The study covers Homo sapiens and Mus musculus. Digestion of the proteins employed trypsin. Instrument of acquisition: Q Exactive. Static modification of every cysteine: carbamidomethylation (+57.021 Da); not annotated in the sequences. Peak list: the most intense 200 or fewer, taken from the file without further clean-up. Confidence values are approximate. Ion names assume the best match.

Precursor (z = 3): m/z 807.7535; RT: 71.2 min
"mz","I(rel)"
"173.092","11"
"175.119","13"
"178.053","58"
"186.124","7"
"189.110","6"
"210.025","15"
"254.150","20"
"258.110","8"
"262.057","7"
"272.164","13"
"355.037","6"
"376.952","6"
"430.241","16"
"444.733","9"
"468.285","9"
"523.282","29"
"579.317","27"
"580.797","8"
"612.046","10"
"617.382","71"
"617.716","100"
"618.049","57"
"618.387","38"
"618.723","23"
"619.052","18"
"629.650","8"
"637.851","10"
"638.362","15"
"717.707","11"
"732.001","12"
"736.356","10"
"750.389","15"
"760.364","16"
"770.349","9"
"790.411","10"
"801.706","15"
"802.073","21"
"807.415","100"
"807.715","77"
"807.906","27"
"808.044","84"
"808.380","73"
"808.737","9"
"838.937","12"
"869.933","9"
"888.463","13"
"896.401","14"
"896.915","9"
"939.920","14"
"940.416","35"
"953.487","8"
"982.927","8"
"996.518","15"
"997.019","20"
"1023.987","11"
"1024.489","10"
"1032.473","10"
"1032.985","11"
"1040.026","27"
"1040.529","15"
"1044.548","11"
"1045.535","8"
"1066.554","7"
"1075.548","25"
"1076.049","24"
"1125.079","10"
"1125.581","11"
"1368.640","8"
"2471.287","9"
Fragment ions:
- 175.119: y1
- 430.241: y4
- 760.364: y7
- 888.463: y8
- 444.733: y8++
- 1044.548: y10
- 579.317: y11++
- 1040.026: y19++
- 1075.548: y20++
- 1125.079: y21++
- 750.389: y21+++
- 173.092: b2
- 272.164: b3
- 996.518: b19++
- 1066.554: y20-H2O++
- 254.150: b3-H2O
- 802.073: p-NH3+++
- 997.019: b19++ isotope
- 1040.529: y19++ isotope
- 1076.049: y20++ isotope
- 1125.581: y21++ isotope
Potential peptides: {"ATVASSTQKFQDLGVKNSEPSAR": 0.90}
Theoretical neutral mass: 2420.2296 Da
Error: +3.8 ppm
Intensity explained: 23%
Bond coverage: 9 of 22
Protein: Septin-9 (SEPTIN9, Q9UHD8)
Residues: 54-76
Measured neutral mass: 2420.239 Da
Order not fixed by the main ion series: A1-T2, S5-D12, G14-V15, N17-E19, P20-A22